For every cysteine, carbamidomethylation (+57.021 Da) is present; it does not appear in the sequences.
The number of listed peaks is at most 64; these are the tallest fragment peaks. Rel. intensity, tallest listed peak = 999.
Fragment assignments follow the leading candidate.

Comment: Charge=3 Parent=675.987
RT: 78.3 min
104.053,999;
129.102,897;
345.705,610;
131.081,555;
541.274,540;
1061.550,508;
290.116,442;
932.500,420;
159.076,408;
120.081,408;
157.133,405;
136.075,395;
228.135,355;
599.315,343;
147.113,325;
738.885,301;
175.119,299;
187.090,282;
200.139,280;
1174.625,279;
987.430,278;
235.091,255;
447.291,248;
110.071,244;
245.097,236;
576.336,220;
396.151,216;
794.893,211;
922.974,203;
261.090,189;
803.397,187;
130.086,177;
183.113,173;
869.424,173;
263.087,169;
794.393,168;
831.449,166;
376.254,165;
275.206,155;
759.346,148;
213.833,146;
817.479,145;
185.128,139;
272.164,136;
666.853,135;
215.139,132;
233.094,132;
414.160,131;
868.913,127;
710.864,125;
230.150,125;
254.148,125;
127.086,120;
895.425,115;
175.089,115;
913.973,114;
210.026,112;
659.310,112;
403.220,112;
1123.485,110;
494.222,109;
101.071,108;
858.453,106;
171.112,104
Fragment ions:
y1 +K 147.113
y2 +K 275.206
y3 +T 376.254
y4 +A 447.291
y5 +E 576.336
y7 +QL 817.479
y8 +D 932.500
y9 +E 1061.550
y10 +L 1174.625
y12++ +GT 666.853
y14++ +GS 738.885
y15++ +E 803.397
y16++ +M 868.913
b2 +SA 159.076
b3 +M 290.116
y1-H2O 129.102
y1-NH3 130.086
y15-H2O++ 794.393
y15-NH3++ 794.893
a2 131.081
immonium Q 101.071
immonium M 104.053
Best match: SAMMEGSGTLEDQLEATKK 0.99
Mods: none
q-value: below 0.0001
Order taken from the database: S1-A2, G6-S7, G8-T9, Q13-L14

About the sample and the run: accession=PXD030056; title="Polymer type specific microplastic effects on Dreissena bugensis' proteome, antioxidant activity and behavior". The sample is from Dreissena rostriformis bugensis. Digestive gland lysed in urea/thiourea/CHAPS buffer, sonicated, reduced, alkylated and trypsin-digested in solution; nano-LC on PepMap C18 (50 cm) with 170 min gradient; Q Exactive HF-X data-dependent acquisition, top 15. Sample details: material: digestive gland. Digestion protease: trypsin. Data acquired on Q Exactive HF-X.